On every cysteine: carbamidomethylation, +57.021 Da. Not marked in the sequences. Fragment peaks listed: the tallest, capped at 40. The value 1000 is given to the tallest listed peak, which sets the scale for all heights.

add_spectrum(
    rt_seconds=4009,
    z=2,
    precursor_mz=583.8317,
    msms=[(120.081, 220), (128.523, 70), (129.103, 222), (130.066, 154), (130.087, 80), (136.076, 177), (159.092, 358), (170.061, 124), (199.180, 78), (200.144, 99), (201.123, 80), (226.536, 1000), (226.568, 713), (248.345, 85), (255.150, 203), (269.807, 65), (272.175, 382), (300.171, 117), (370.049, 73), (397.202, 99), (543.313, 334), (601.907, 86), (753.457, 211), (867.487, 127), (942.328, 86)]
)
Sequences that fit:
1. WLNPLPEAVK	fairly confident
Modified residues: none; Intensity explained: 35%; Bond coverage: 3 of 9; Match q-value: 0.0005; Order not shown by the fragments: W1-L2, P4-L5, P6-K10
Interpreted peaks:
m/z 129.103: y1-H2O+
m/z 130.087: y1-NH3+
m/z 159.092: W immonium
m/z 272.175: a2+
m/z 300.171: b2+
m/z 543.313: y5+
m/z 753.457: y7+
m/z 867.487: y8+

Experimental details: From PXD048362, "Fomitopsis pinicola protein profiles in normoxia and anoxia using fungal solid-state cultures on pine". The material is from Fomitopsis pinicola. Proteins were cut into peptides with trypsin. The measurements were made on Orbitrap Exploris 480.